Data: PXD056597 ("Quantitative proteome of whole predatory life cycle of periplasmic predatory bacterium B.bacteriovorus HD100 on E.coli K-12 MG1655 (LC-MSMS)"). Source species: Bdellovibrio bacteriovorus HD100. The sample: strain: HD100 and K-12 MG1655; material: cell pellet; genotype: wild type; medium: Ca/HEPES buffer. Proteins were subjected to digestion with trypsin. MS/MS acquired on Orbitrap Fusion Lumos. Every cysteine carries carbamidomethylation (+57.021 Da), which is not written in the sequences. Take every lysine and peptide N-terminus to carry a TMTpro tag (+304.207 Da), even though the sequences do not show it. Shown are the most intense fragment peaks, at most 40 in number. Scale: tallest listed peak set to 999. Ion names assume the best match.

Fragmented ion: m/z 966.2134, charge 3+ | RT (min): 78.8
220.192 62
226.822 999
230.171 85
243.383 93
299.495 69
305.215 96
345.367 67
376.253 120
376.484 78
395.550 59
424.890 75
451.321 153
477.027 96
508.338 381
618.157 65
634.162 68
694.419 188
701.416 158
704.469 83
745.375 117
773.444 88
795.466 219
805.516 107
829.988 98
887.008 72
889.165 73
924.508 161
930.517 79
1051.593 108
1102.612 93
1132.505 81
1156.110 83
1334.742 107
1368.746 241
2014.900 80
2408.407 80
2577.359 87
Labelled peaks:
cleaved tag: 305.22
b1+: 376.25
y1+: 451.32
y2+: 508.34
y3+: 694.42
b7++: 701.42
b9++: 773.44
y4+: 795.47
b10++: 829.99
b11++: 887.01
y5+: 924.51
b12++: 930.52
b14++: 1051.59
y9-NH3+: 1334.74
Rank 1: ATIESYKGSINSLETWGK
Probability: 0.99
Mods: only the fixed ones; Formula: C112[13C]21H213N25[15N]6O39; Mass error: +0.7 ppm; Backbone bonds with an ion: 11 of 17; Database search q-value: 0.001; Organism: Bdellovibrio bacteriovorus; Precursor neutral mass: 2895.618 Da; Stretches of unproven order: T2-K7, G8-S9